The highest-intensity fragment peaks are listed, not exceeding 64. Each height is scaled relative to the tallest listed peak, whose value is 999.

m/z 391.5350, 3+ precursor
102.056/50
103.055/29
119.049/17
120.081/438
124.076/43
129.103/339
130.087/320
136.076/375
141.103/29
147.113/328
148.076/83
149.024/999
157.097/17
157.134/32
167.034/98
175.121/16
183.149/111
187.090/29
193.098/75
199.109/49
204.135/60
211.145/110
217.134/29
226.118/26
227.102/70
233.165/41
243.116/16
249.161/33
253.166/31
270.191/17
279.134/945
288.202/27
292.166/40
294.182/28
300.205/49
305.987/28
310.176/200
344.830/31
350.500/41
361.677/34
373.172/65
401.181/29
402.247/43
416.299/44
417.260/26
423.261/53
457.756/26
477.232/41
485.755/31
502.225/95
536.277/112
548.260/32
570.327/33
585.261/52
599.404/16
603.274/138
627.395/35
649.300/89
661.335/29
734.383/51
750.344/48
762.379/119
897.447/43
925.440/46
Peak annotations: 147.113 is y1 +K, 310.176 is y2 +Y, 423.261 is y3 +L, 570.327 is y4 +F, 485.755 is y7 2+ +RED, 536.277 is y8 2+ +T, 603.274 is b5, 750.344 is b6 +F, 129.103 is y1-H2O, 130.087 is y1-NH3, 292.166 is y2-H2O, 585.261 is b5-H2O, 401.181 is internal RED, 502.225 is internal TRED, 102.056 is imm. E, 120.081 is imm. F, 136.076 is imm. Y
Match: TTREDFLYK [secure, 99%]
Formula: C53H81N13O17
Precursor mass error: -3.5 ppm
Explained intensity: 40%
Backbone bonds with an ion: 6 of 8
Organism: Clostridioides difficile
Observed mass: 1171.583 Da
Residues whose order the peaks leave open: R3-D5

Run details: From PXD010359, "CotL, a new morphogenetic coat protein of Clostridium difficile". Material from Clostridioides difficile 630 was analysed. Digested with trypsin. Acquisition: HCD on Q Exactive HF.